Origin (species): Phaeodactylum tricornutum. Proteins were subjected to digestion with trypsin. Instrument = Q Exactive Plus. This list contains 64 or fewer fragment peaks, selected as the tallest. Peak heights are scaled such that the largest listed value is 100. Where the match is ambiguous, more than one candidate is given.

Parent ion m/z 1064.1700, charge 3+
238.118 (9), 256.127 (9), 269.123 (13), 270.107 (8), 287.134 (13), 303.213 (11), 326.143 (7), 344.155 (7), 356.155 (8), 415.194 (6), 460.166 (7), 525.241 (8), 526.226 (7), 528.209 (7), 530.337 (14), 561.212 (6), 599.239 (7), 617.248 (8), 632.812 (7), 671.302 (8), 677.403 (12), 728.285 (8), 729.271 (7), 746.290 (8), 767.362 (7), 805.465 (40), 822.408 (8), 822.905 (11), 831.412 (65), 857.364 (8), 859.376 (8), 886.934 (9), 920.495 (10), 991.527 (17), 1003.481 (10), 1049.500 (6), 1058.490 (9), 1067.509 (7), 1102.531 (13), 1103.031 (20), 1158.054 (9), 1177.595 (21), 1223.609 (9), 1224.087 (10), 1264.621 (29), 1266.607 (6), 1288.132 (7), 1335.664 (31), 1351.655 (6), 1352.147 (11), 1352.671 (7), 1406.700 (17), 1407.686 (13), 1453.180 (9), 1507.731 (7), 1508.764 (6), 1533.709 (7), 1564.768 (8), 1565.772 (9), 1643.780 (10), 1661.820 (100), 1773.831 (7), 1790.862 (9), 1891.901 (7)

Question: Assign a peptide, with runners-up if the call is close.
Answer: NATSDGAELQAQNTQPGTAASGEADQFGAVRK, 99%

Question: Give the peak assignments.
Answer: 303.213 y2; 530.337 y5; 677.403 y6; 805.465 y7; 920.495 y8; 991.527 y9; 1177.595 y11; 1264.621 y12; 632.812 y12 2+; 1335.664 y13; 1406.700 y14; 1507.731 y15; 1564.768 y16; 1661.820 y17; 831.412 y17 2+; 1102.531 y22 2+; 1351.655 y27 2+; 287.134 b3; 617.248 b7; 746.290 b8; 859.376 b9; 822.408 y17-H2O 2+; 822.905 y17-NH3 2+; 886.934 y18-NH3 2+; 1158.054 y23-NH3 2+; 269.123 b3-H2O; 270.107 b3-NH3; 356.155 b4-H2O; 528.209 b6-H2O; 599.239 b7-H2O; 728.285 b8-H2O; 729.271 b8-NH3; 238.118 internal-PGT-H2O; 256.127 internal-PGT; 326.143 internal-QNT-H2O; 344.155 internal-QNT; 415.194 internal-AQNT; 1103.031 y22 2+ isotope; 1352.147 y27 2+ isotope; 1565.772 y16 isotope

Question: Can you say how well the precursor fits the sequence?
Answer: By calculation the m/z is 1064.1714, which means an error of -1.3 ppm.